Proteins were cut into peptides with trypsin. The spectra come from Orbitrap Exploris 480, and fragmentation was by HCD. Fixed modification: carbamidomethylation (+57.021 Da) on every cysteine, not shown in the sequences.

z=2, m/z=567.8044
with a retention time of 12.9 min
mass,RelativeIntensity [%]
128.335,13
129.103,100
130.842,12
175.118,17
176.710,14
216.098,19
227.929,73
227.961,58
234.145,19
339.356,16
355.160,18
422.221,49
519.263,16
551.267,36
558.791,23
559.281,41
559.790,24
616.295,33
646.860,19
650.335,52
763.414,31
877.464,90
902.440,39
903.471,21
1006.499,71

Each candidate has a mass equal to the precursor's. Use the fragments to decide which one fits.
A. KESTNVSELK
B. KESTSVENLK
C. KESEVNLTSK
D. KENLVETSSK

Answer: D

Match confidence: 99%
Labelled peaks: y2 = 234.145; y4 = 422.221; y5 = 551.267; y6 = 650.335; y7 = 763.414; y8 = 877.464; y9 = 1006.499; y1-H2O = 129.103; b3-NH3 = 355.160; precursor-H2O(2+) = 558.791; precursor-NH3(2+) = 559.281